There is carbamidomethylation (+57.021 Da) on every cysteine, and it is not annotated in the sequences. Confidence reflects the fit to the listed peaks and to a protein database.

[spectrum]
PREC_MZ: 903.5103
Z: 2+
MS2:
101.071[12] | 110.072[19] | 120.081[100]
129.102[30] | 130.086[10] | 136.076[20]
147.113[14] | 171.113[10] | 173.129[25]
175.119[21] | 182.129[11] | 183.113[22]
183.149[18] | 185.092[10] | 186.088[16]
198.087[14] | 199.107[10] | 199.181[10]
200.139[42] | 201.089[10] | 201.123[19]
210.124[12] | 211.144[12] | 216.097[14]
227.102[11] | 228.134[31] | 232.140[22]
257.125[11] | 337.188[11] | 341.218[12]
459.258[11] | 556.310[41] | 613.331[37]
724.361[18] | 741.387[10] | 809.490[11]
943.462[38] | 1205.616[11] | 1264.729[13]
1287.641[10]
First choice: QVLSNPLSLIQGPPGTGK [fairly high, 90%]
PTMs: none
Elemental formula: C80H136N22O25
Precursor mass error: +0.7 ppm
Backbone bonds with an ion: 8 of 17
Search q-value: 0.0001
Protein match: Regulator of nonsense transcripts 1 homolog (2E4.130, Q9HEH1)
Measured neutral mass: 1805.006 Da
Stretches of unproven order: Q1-V2, S4-N5, P6-I10, P14-G17
Interpreted peaks:
101.071 a1
129.102 y1-H2O
130.086 y1-NH3
147.113 y1
198.087 internal-GTG-H2O
200.139 a2
210.124 b2-H2O
216.097 internal-GTG
228.134 b2
341.218 b3
459.258 y5
556.310 y6
613.331 y7
724.361 y8-NH3
741.387 y8
1264.729 y13

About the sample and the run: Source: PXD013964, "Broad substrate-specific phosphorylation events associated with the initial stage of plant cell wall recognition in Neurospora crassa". The specimen is from Neurospora crassa. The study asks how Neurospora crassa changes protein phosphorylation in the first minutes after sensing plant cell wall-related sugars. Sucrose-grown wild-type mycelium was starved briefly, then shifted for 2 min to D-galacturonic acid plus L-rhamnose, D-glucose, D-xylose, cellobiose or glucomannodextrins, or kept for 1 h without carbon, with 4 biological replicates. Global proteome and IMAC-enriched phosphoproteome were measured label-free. Sample conditions: strain: FGSC 2489; genotype: wild type; medium: Vogel's salts, pre-grown on 2% sucrose; treatment: glucomannodextrins; dose: 2 mM; time: 2 minute. Enzyme used for proteolysis: trypsin. For these measurements the instrument was Q Exactive.